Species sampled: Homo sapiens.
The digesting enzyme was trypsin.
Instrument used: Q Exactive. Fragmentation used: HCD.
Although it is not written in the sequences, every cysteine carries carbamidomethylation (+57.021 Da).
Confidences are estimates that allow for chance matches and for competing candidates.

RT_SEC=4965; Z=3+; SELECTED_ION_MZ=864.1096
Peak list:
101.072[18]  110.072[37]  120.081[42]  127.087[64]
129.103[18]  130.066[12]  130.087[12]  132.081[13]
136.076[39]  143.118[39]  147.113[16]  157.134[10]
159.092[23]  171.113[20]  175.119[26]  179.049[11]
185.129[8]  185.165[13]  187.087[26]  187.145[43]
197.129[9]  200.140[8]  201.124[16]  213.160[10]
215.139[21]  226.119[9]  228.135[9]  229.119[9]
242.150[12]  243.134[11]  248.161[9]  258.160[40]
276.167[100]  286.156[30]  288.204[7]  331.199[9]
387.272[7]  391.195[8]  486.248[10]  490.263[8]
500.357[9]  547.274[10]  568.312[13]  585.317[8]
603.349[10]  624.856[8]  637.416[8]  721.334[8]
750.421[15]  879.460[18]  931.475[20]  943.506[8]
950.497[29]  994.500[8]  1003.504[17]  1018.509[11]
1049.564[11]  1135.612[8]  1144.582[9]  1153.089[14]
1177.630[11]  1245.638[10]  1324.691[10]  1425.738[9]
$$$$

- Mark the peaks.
    101.072 Imm-Q
  110.072 Imm-H
  120.081 Imm-F
  143.118 internal GL-CO
  159.092 Imm-W
  171.113 internal GL
  175.119 y1
  185.165 internal IV-CO
  200.140 internal QV-CO
  201.124 internal LS
  213.160 internal IV
  228.135 internal QV
  258.160 a2
  276.167 y2
  286.156 b2
  391.195 y3
  486.248 b8²⁺
  490.263 y4
  585.317 b4
  603.349 y5
  750.421 y6
  879.460 y7
  950.497 y8
  1003.504 y18²⁺
  1049.564 y9
  1144.582 y20-NH3²⁺
  1153.089 y20²⁺
  1177.630 y10
  1324.691 y11
  1425.738 y12

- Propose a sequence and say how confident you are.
  VWGK[GG]GLSEGHTFQVAEFIVDTR
Probability: 99%

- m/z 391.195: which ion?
  The annotation at m/z 391.195 is y3, which stands for the last 3 residues (DTR), charge 1+.

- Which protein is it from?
  Filamin-C (FLNC, Q14315), residues 2046 to 2067.

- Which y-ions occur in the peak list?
  y1, y2, y3, y4, y5, y6, y7, y8, y9, y10, y11, y12, y18 and y20.

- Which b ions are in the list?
  b2, b4 and b8.